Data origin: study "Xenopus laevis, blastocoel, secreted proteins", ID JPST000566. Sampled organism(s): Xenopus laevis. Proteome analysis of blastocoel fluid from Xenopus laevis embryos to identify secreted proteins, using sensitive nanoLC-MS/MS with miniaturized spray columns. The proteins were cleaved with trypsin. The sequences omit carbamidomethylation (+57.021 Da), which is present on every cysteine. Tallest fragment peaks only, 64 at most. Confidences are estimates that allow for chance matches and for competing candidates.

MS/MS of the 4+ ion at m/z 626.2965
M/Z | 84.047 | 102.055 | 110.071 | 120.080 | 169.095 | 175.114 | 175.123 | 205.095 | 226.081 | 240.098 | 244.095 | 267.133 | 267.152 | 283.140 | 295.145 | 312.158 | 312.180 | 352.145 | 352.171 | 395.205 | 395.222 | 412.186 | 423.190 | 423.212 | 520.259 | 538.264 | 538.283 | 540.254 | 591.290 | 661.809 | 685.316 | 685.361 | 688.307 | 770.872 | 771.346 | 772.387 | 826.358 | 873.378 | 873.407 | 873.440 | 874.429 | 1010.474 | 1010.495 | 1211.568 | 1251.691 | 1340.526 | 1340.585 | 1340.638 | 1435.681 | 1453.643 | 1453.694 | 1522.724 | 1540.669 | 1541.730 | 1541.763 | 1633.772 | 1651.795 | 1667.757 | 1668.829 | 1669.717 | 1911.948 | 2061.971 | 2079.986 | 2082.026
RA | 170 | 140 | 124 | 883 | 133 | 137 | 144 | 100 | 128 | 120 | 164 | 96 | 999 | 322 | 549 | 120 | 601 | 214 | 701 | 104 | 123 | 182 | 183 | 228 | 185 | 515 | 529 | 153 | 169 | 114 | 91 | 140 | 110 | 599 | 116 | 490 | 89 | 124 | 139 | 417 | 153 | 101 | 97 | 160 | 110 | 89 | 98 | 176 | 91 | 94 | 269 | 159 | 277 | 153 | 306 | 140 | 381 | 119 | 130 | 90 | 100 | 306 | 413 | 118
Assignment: FFGAPANEQSLENSHTSFPEHR - high, 99%
Formula: C110H156N32O36; Monoisotopic mass: 2501.1360 Da; Precursor mass error: +8.3 ppm; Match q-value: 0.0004; Observed mass: 2501.157 Da
Marked peaks: E-H2O immonium at 84.047, E immonium at 102.055, H immonium at 110.071, F immonium at 120.080, AP internal at 169.095, y_1 at 175.123, FG internal at 205.095, NE-H2O internal at 226.081, NE internal at 244.095, a_2 at 267.152, PAN internal at 283.140, b_2 at 295.145, y_2 at 312.180, b_3 at 352.171, PANE internal at 412.186, b_4 at 423.212, b_5 at 520.259, y_4 at 538.264, y_9-H2O^2 at 540.254, b_6 at 591.290, y_11-H2O^2 at 661.809, y_5 at 685.361, b_7-NH3 at 688.307, y_13^2 at 770.872, y_6 at 772.387, y_14-NH3^2 at 826.358, y_7 at 873.407, y_8 at 1010.474, y_10 at 1211.568, y_11 at 1340.585, y_12-H2O at 1435.681, y_12 at 1453.694, y_13-H2O at 1522.724, y_13 at 1540.669, y_14-NH3 at 1651.795, y_14 at 1668.829, y_16 at 1911.948, b_19 at 2061.971, y_18 at 2079.986